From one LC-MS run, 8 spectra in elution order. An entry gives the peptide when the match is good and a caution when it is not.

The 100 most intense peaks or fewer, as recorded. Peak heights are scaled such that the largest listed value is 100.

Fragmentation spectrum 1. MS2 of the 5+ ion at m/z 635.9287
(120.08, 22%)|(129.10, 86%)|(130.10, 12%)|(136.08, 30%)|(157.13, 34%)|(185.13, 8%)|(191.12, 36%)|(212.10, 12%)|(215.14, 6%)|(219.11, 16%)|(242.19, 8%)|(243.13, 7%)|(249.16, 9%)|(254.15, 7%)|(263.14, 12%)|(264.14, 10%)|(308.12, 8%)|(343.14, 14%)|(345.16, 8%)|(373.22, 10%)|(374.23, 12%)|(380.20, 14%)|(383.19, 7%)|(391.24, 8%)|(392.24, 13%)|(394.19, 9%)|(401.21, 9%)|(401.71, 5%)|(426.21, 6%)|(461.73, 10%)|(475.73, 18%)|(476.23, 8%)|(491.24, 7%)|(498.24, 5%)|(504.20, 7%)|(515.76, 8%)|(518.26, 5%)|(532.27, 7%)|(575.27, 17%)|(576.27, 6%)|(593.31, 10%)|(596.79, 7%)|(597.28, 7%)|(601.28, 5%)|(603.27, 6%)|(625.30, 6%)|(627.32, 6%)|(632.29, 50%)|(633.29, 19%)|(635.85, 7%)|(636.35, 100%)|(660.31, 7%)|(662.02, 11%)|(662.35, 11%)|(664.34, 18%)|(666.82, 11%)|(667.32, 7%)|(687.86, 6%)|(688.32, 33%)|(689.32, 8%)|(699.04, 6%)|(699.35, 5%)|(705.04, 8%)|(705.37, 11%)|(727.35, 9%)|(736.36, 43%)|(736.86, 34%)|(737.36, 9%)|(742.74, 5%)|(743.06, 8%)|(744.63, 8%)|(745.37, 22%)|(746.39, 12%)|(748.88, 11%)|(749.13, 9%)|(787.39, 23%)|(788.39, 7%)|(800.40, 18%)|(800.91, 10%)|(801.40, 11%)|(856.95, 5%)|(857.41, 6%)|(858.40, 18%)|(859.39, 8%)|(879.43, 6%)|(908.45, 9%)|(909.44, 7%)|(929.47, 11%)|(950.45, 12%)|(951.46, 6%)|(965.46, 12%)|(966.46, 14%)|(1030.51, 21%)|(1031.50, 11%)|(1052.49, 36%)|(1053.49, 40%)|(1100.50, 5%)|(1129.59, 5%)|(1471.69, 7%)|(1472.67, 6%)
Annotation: 593.31 [y4], 664.34 [y5 +A], 401.21 [y6(2+) +H], 929.47 [y8 +AG], 1030.51 [y9 +T], 515.76 [y9(2+)], 1129.59 [y10 +V], 1471.69 [y13 +PNM], 736.36 [y13(2+)], 491.24 [y13(3+)], 800.40 [y14(2+) +K], 856.95 [y15(2+) +L], 662.02 [y18(3+) +GTL], 705.04 [y19(3+) +E], 742.74 [y20(3+) +L], 185.13 [b2 +AL], 688.32 [b6], 787.39 [b7 +V], 394.19 [b7(2+)], 950.45 [b8 +Y], 475.73 [b8(2+)], 532.27 [b9(2+) +L], 596.79 [b10(2+) +E], 625.30 [b11(2+) +G], 129.10 [y1-18], 727.35 [y13-18(2+)], 666.82 [b12-18(2+)], 157.13 [a2], 343.14 [internal-PNM], 345.16 [internal-NMV], 136.08 [Imm-Y], 130.10 [y1-18 13C], 401.71 [y6(2+) 13C], 476.23 [b8(2+) 13C], 667.32 [b12-18(2+) 13C], 689.32 [b6 13C], 736.86 [y13(2+) 13C], 737.36 [y13(2+) 13C2], 788.39 [b7 13C], 800.91 [y14(2+) 13C], 951.46 [b8 13C], 1031.50 [y9 13C]
ID: ALNDHHVYLEGTLLKPNMVTAGHAC(cam)TK(cam)K - 0.75
Observed mass: 3174.607 Da

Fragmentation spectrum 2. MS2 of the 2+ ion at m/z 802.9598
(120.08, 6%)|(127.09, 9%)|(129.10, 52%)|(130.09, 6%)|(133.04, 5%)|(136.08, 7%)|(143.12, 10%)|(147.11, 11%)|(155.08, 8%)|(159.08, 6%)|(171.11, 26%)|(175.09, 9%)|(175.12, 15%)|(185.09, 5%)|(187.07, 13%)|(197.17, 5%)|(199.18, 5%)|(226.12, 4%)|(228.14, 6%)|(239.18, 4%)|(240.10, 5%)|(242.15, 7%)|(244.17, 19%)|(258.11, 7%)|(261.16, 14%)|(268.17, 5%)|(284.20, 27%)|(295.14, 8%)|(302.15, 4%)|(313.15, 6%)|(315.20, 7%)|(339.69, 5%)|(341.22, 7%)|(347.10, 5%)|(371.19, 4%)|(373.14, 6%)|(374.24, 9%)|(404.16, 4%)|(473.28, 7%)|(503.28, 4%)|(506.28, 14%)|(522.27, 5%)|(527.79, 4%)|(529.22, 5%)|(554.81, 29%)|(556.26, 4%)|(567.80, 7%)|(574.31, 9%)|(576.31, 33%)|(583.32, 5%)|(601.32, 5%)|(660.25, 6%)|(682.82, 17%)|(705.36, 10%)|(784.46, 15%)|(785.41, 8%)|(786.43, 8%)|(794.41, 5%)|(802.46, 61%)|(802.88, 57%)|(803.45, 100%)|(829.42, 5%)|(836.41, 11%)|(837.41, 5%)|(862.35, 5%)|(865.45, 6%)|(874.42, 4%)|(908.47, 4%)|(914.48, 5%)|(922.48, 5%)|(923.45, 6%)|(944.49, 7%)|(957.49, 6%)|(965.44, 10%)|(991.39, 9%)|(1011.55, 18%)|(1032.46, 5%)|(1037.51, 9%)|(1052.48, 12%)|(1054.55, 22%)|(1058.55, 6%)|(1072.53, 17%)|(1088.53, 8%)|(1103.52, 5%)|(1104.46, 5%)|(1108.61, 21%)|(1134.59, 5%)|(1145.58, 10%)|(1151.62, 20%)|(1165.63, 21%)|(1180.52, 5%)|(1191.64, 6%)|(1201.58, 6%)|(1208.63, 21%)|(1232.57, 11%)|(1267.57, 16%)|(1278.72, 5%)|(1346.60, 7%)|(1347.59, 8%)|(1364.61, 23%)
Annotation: 147.11 [y1 +K], 244.17 [y2 +P], 315.20 [y3 +A], 601.32 [y6 +GTQ], 1054.55 [y11], 527.79 [y11(2+)], 1151.62 [y12 +P], 576.31 [y12(2+)], 1208.63 [y13 +G], 171.11 [b2 +AV], 284.20 [b3 +L], 129.10 [y1-18], 130.09 [y1-17], 583.32 [y6-18], 1134.59 [y12-17], 567.80 [y12-17(2+)], 143.12 [a2], 268.17 [internal-LGP]
ID: AVLLGPPGAGK(carb)GTQAPK - 0.90
Precursor mass error: +0.3 ppm | Observed mass: 1603.905 Da | Order not shown by the fragments: A1-V2, P7-K11, G12-Q14

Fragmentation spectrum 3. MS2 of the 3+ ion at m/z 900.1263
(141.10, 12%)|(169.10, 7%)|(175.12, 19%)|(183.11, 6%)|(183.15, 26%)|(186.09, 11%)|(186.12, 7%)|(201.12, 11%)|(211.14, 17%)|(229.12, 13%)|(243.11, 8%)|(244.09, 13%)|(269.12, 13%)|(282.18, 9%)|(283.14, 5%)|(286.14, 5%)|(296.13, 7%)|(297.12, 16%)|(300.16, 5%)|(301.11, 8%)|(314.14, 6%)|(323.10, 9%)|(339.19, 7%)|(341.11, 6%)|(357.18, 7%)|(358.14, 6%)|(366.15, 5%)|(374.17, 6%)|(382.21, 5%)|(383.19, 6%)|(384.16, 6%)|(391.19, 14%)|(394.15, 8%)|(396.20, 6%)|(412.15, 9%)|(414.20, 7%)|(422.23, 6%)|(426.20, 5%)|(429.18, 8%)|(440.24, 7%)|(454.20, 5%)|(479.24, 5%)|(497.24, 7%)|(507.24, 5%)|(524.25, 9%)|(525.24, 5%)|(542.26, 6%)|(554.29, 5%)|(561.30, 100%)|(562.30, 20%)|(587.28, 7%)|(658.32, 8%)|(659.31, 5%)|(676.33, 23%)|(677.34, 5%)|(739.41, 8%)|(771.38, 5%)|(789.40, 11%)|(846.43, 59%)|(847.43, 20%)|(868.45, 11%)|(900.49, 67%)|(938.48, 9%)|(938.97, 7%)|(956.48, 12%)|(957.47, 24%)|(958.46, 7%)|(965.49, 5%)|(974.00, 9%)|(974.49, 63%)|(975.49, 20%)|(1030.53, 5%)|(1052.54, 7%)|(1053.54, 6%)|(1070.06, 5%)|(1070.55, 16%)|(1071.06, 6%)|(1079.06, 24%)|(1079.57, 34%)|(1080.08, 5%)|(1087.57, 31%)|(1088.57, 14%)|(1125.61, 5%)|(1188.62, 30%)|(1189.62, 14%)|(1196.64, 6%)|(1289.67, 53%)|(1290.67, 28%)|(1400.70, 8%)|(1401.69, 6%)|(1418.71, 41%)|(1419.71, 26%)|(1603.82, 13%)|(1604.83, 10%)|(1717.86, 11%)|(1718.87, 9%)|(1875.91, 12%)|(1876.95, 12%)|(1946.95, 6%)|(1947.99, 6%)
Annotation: 175.12 [y1 +R], 391.19 [y3 +SE], 561.30 [y5 +GL], 676.33 [y6 +D], 789.40 [y7 +L], 846.43 [y8 +G], 974.49 [y9 +Q], 1087.57 [y10 +I], 1188.62 [y11 +T], 1289.67 [y12 +T], 1418.71 [y13 +E], 1603.82 [y14 +K(cam)], 1717.86 [y15 +N], 1875.91 [y17 +GT], 938.48 [y17(2+)], 1946.95 [y18 +A], 974.00 [y18(2+)], 1030.53 [y19(2+) +L], 1079.06 [y20(2+) +P], 229.12 [b2 +LD], 357.18 [b3 +Q], 414.20 [b4 +G], 542.26 [b6 +GA], 374.17 [y3-17], 658.32 [y6-18], 659.31 [y6-17], 771.38 [y7-18], 956.48 [y9-18], 957.47 [y9-17], 479.24 [y9-17(2+)], 1070.55 [y10-17], 1400.70 [y13-18], 965.49 [y18-17(2+)], 1070.06 [y20-18(2+)], 454.20 [b5-17], 524.25 [b6-18], 201.12 [a2], 141.10 [internal-AP-28], 169.10 [internal-AP], 183.15 [internal-PL-28], 186.09 [internal-QG], 211.14 [internal-PL], 243.11 [internal-QGG], 244.09 [internal-DQ], 282.18 [internal-APL], 301.11 [internal-DQG], 314.14 [internal-QGGA], 358.14 [internal-DQGG], 554.29 [internal-PLAGTN], 562.30 [y5 13C], 677.34 [y6 13C], 847.43 [y8 13C], 938.97 [y17(2+) 13C], 958.46 [y9-17 13C], 975.49 [y9 13C], 1079.57 [y20(2+) 13C], 1088.57 [y10 13C], 1189.62 [y11 13C], 1290.67 [y12 13C], 1401.69 [y13-18 13C], 1419.71 [y13 13C], 1604.83 [y14 13C], 1718.87 [y15 13C]
ID: LDQGGAPLAGTNK(cam)ETTIQGLDGLSER - 0.90
Precursor mass error: +0.0 ppm | Observed mass: 2697.357 Da | Order not shown by the fragments: L1-D2, G5-A6, G10-T11, G22-L23, S24-E25

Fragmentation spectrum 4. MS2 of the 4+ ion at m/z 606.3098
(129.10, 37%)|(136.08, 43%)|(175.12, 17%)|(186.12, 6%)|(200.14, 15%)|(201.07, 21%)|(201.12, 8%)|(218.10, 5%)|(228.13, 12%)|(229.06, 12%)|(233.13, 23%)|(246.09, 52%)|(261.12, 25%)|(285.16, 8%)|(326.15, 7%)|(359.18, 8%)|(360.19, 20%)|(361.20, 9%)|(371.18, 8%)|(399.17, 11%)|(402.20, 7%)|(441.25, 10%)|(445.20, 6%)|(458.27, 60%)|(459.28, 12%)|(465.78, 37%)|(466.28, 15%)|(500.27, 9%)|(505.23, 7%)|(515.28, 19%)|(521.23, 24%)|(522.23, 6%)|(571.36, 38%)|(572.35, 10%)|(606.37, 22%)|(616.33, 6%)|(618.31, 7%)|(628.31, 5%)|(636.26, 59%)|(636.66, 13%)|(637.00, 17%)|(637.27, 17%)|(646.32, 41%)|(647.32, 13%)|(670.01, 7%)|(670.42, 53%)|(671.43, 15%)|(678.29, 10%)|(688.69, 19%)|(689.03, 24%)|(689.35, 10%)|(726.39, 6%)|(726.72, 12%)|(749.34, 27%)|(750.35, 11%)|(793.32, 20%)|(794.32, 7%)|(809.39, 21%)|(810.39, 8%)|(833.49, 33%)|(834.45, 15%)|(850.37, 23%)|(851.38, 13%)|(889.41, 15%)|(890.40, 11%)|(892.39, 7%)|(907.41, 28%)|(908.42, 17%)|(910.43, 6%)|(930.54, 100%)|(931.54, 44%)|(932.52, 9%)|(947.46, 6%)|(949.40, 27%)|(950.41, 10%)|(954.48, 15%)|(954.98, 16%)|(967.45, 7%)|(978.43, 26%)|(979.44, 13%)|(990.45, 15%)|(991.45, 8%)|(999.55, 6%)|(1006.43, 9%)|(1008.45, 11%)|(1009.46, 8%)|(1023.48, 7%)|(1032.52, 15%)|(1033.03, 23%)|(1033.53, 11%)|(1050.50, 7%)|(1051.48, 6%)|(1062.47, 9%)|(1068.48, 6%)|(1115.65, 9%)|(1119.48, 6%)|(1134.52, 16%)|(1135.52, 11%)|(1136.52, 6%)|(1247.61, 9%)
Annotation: 175.12 [y1 +R], 458.27 [y4 +PSV], 571.36 [y5 +L], 670.42 [y6 +V], 833.49 [y7 +Y], 930.54 [y8 +P], 465.78 [y8(2+)], 1115.65 [y10 +GK], 954.48 [y17(2+)], 636.66 [y17(3+)], 1032.52 [y19(2+) +GV], 688.69 [y19(3+)], 726.39 [y20(3+) +L], 246.09 [b2 +MN], 359.18 [b3 +L], 441.25 [y4-17], 229.06 [b2-17], 399.17 [b4-17], 218.10 [a2], 228.13 [internal-VGA], 285.16 [internal-NLG], 360.19 [internal-PYV], 136.08 [Imm-Y], 361.20 [internal-PYV 13C], 459.28 [y4 13C], 466.28 [y8(2+) 13C], 572.35 [y5 13C], 637.00 [y17(3+) 13C], 671.43 [y6 13C], 689.03 [y19(3+) 13C], 726.72 [y20(3+) 13C], 931.54 [y8 13C], 954.98 [y17(2+) 13C], 1033.03 [y19(2+) 13C], 1033.53 [y19(2+) 13C2]
ID: MNLGVGAYRDDN(deam)GKPYVLPSVR - 0.95
Precursor mass error: -0.4 ppm | Observed mass: 2421.210 Da | Order not shown by the fragments: M1-N2, G4-V5, G6-N12, G13-K14, P19-V21

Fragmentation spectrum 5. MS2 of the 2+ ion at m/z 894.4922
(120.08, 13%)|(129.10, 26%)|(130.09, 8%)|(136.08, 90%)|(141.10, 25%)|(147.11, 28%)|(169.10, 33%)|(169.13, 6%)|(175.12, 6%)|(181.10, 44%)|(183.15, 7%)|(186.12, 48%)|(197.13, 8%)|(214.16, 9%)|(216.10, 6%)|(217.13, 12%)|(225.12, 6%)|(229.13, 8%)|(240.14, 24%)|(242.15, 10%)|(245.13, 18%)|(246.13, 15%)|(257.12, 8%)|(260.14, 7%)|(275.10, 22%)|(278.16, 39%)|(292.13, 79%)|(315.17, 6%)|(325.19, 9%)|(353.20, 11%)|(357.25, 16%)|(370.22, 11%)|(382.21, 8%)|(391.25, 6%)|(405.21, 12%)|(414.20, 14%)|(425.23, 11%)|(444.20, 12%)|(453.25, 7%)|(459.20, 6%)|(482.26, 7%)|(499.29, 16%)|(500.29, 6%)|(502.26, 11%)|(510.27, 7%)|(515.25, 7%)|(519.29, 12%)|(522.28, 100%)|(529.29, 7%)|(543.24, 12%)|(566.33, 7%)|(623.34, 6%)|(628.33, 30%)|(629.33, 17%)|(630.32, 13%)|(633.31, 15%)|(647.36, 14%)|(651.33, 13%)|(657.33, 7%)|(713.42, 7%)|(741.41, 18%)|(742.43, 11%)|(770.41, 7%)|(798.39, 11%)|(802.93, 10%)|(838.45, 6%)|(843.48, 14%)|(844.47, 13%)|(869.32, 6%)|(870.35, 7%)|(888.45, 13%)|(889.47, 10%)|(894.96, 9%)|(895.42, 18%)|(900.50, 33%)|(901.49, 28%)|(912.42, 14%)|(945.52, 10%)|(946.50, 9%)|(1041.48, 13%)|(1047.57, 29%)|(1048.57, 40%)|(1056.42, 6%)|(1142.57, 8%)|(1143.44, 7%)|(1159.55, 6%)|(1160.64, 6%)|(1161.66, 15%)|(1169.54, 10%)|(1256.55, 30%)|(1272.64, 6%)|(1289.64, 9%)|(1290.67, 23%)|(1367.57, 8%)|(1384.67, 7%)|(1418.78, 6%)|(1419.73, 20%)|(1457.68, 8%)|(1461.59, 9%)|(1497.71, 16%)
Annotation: 147.11 [y1 +K], 278.16 [y2 +M], 519.29 [y4 +QI], 647.36 [y5 +Q], 843.48 [y7 +PV], 900.50 [y8 +G], 1047.57 [y9 +F], 1160.64 [y10 +I], 242.15 [b2 +(cam)-IA], 499.29 [b4 +KE], 628.33 [b5 +E], 741.41 [b6 +I], 945.52 [b8 +FG], 129.10 [y1-18], 130.09 [y1-17], 260.14 [y2-18], 502.26 [y4-17], 630.32 [y5-17], 1272.64 [y11-17], 482.26 [b4-17], 214.16 [a2], 713.42 [a6], 325.19 [internal-PVQ], 382.21 [internal-GPVQ], 566.33 [internal-PVQQI], 120.08 [Imm-F], 500.29 [b4 13C], 629.33 [b5 13C]
ID: (cam)-IAKEEIFGPVQQIMK - 0.45 or IAK(cam)EEIFGPVQQIMK - 0.25
Observed mass: 1786.970 Da

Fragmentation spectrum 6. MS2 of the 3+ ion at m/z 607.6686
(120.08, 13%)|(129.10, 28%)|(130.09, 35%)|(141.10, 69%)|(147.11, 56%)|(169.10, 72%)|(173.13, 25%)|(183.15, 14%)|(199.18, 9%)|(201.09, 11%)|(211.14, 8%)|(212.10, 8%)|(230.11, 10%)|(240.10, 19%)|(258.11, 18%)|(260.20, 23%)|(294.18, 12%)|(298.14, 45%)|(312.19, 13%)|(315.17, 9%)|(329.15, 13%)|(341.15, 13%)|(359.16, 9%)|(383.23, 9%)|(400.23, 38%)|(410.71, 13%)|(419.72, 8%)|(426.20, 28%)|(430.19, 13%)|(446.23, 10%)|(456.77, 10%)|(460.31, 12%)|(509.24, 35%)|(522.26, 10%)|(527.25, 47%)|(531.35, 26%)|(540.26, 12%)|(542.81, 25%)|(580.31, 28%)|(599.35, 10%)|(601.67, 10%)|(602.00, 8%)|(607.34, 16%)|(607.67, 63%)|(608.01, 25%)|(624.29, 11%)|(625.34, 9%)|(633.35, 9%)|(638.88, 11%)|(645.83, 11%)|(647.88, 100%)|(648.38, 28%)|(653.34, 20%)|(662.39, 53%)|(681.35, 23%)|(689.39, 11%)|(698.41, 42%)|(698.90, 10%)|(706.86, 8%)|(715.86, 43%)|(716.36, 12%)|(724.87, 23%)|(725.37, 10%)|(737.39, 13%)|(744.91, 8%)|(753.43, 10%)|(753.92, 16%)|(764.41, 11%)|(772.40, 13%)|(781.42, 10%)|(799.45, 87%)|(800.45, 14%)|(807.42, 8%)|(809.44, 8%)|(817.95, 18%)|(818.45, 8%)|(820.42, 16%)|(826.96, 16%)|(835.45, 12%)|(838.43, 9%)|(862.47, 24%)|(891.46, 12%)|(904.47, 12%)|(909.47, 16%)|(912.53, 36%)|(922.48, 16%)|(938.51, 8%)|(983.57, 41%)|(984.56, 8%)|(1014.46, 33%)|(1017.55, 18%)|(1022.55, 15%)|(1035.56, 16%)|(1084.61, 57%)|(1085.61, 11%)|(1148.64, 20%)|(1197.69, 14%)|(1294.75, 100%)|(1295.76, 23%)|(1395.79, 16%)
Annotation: 147.11 [y1 +K], 260.20 [y2 +I], 460.31 [y4 +SL], 531.35 [y5 +A], 662.39 [y6 +M], 799.45 [y7 +H], 400.23 [y7(2+)], 912.53 [y8 +L], 456.77 [y8(2+)], 983.57 [y9 +A], 1084.61 [y10 +T], 542.81 [y10(2+)], 1197.69 [y11 +L], 599.35 [y11(2+)], 1294.75 [y12 +P], 647.88 [y12(2+)], 1395.79 [y13 +T], 698.41 [y13(2+)], 826.96 [y15(2+) +EQ], 862.47 [y16(2+) +A], 169.10 [b2 +PA], 298.14 [b3 +E], 426.20 [b4 +Q], 527.25 [b5 +T], 624.29 [b6 +P], 737.39 [b7 +L], 838.43 [b8 +T], 909.47 [b9 +A], 1022.55 [b10 +L], 580.31 [b11(2+) +H], 645.83 [b12(2+) +M], 681.35 [b13(2+) +A], 724.87 [b14(2+) +S], 781.42 [b15(2+) +L], 129.10 [y1-18], 130.09 [y1-17], 638.88 [y12-18(2+)], 689.39 [y13-18(2+)], 753.43 [y14-18(2+)], 753.92 [y14-17(2+)], 817.95 [y15-18(2+)], 509.24 [b5-18], 820.42 [b8-18], 891.46 [b9-18], 715.86 [b14-18(2+)], 772.40 [b15-18(2+)], 141.10 [a2], 601.67 [precursor-18(3+)], 607.67 [precursor(3+)], 183.15 [internal-PL-28], 201.09 [internal-AE], 211.14 [internal-PL], 212.10 [internal-QT-18], 230.11 [internal-QT], 240.10 [internal-EQ-18], 258.11 [internal-EQ], 294.18 [internal-TPL-18], 312.19 [internal-TPL], 329.15 [internal-AEQ], 341.15 [internal-EQT-18], 359.16 [internal-EQT], 383.23 [internal-PLTA], 430.19 [internal-AEQT], 602.00 [precursor-18(3+) 13C], 608.01 [precursor(3+) 13C], 648.38 [y12(2+) 13C], 698.90 [y13(2+) 13C], 716.36 [b14-18(2+) 13C], 725.37 [b14(2+) 13C], 800.45 [y7 13C], 818.45 [y15-18(2+) 13C], 984.56 [y9 13C], 1085.61 [y10 13C], 1295.76 [y12 13C]
ID: PAEQTPLTALHMASLIK - 0.99
Precursor mass error: -1.4 ppm | Observed mass: 1819.984 Da | Order not shown by the fragments: none

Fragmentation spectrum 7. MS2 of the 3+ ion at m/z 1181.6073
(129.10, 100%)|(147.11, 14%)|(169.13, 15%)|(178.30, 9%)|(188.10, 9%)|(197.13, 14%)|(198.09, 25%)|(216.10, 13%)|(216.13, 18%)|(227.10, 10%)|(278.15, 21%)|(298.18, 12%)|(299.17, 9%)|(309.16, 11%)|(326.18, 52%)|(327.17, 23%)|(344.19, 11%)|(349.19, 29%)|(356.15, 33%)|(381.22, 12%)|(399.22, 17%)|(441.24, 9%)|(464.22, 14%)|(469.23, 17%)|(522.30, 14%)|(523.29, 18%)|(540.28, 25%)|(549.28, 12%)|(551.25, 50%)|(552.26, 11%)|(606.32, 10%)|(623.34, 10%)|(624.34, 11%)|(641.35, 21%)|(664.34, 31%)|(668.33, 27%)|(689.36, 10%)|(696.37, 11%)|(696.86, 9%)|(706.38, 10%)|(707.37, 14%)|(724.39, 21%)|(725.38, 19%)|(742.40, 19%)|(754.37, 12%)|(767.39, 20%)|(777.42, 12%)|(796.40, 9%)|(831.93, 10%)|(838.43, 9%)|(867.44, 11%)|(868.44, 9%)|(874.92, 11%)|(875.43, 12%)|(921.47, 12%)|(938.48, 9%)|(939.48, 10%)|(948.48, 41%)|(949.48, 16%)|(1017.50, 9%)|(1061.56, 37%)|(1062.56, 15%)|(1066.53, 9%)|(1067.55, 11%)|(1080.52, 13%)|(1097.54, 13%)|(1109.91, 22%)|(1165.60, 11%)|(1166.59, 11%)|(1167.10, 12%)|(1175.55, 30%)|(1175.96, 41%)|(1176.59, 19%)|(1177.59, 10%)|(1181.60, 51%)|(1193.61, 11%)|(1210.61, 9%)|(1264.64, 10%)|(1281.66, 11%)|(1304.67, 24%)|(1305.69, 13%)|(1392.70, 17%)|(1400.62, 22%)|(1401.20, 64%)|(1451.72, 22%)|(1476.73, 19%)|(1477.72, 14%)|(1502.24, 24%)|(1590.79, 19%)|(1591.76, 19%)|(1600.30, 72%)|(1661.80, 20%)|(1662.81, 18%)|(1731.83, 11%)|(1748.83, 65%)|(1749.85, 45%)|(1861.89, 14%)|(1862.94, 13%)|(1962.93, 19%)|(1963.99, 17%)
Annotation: 147.11 [y1 +K], 278.15 [y2 +M], 349.19 [y3 +A], 464.22 [y4 +D], 551.25 [y5 +S], 664.34 [y6 +I], 777.42 [y7 +I], 948.48 [y9 +GN], 1061.56 [y10 +I], 1176.59 [y11 +D], 1304.67 [y12 +K], 1476.73 [y14 +GD], 1590.79 [y15 +N], 1661.80 [y16 +A], 1748.83 [y17 +S], 874.92 [y17(2+)], 1861.89 [y18 +I], 1017.50 [y20(2+) +AT], 1401.20 [y27(2+)], 1451.72 [y28(2+) +T], 1502.24 [y29(2+) +T], 1600.30 [y31(2+) +PV], 1109.91 [y32(3+) +K], 216.10 [b2 +QS], 344.19 [b3 +K], 441.24 [b4 +P], 742.40 [b7 +VTT], 1097.54 [b10 +PEE], 549.28 [b10(2+)], 1210.61 [b11 +I], 1281.66 [b12 +A], 641.35 [b12(2+)], 129.10 [y1-18], 1731.83 [y17-17], 1591.76 [y31-17(2+)], 198.09 [b2-18], 326.18 [b3-18], 327.17 [b3-17], 522.30 [b5-18], 523.29 [b5-17], 624.34 [b6-17], 724.39 [b7-18], 725.38 [b7-17], 1080.52 [b10-17], 540.28 [b10-18(2+)], 1193.61 [b11-17], 1264.64 [b12-17], 1392.70 [b13-18], 696.86 [b13-18(2+)], 188.10 [a2], 1181.60 [precursor(3+)], 169.13 [internal-PV-28], 197.13 [internal-PV], 216.13 [internal-SK], 227.10 [internal-PE], 298.18 [internal-PVT], 356.15 [internal-PEE], 399.22 [internal-PVTT], 469.23 [internal-PEEI], 552.26 [y5 13C], 875.43 [y17(2+) 13C], 949.48 [y9 13C], 1062.56 [y10 13C], 1177.59 [y11 13C], 1477.72 [y14 13C], 1662.81 [y16 13C]
ID: QSKPVTTPEEIAQ(deam)VATISANGDKDIGNIISDAMK - 0.50 or QSKPVTTPEEIAQVATISAN(deam)GDKDIGNIISDAMK - 0.40
Observed mass: 3541.800 Da

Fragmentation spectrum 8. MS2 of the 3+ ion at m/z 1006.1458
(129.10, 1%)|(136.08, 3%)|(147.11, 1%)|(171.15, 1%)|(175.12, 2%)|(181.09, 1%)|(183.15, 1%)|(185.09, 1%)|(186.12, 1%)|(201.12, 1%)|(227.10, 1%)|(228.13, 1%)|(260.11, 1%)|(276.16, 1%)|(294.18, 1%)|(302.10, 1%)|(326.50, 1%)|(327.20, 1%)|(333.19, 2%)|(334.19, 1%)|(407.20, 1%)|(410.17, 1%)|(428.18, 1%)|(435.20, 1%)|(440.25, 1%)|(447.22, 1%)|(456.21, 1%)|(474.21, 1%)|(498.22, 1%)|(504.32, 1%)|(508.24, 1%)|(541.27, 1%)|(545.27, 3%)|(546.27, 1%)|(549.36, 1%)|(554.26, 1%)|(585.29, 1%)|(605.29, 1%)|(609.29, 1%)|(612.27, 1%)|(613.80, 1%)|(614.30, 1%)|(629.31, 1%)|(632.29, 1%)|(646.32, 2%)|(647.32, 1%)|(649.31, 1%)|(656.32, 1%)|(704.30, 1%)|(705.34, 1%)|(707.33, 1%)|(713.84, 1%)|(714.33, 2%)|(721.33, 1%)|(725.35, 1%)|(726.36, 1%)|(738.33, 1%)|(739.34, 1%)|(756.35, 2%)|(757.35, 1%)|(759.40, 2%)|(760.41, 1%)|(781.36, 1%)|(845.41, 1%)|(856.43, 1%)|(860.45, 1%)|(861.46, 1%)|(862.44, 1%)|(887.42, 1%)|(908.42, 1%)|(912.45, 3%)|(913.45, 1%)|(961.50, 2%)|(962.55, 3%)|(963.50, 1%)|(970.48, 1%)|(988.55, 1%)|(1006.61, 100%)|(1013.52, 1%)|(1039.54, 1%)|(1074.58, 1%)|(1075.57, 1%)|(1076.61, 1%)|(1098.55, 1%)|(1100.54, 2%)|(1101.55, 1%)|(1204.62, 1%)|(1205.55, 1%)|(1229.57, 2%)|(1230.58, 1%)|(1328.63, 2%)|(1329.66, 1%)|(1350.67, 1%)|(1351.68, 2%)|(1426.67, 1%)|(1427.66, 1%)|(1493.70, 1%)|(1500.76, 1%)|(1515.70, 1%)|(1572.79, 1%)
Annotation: 147.11 [y1 +K], 276.16 [y2 +E], 407.20 [y3 +M], 508.24 [y4 +T], 609.29 [y5 +T], 756.35 [y6 +F], 1013.52 [y9 +TGV], 1100.54 [y10 +S], 1229.57 [y11 +E], 1328.63 [y12 +V], 428.18 [b4], 541.27 [b5 +I], 912.45 [b7 +K(cam)W], 585.29 [b10(2+) +GEA], 613.80 [b11(2+) +G], 649.31 [b12(2+) +A], 1426.67 [b13 +E], 713.84 [b13(2+)], 129.10 [y1-18], 656.32 [y12-17(2+)], 705.34 [y13-18(2+)], 1572.79 [y14-18], 887.42 [y16-17(2+)], 410.17 [b4-18], 605.29 [b11-17(2+)], 185.09 [a2], 136.08 [Imm-Y], 757.35 [y6 13C], 913.45 [b7 13C], 1230.58 [y11 13C]
ID: DPTNIK(cam)WGEAGAEYVVESTGVFTTMEK - 0.70
Observed mass: 3015.416 Da

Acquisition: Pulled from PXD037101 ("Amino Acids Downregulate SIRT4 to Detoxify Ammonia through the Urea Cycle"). The sample was sourced from Mus musculus. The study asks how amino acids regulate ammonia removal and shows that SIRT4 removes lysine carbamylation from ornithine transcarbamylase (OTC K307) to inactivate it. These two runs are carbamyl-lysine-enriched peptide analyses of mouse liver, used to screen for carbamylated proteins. FASP digestion with trypsin, immunoaffinity enrichment of carbamyl-lysine peptides with a pan-anti-carbamyl lysine antibody, desalting; nanoLC C18 reversed-phase on an Orbitrap Fusion Lumos, data-dependent acquisition with HCD fragmentation. Protease: trypsin. MS/MS on Orbitrap Fusion Lumos, fragmentation by HCD.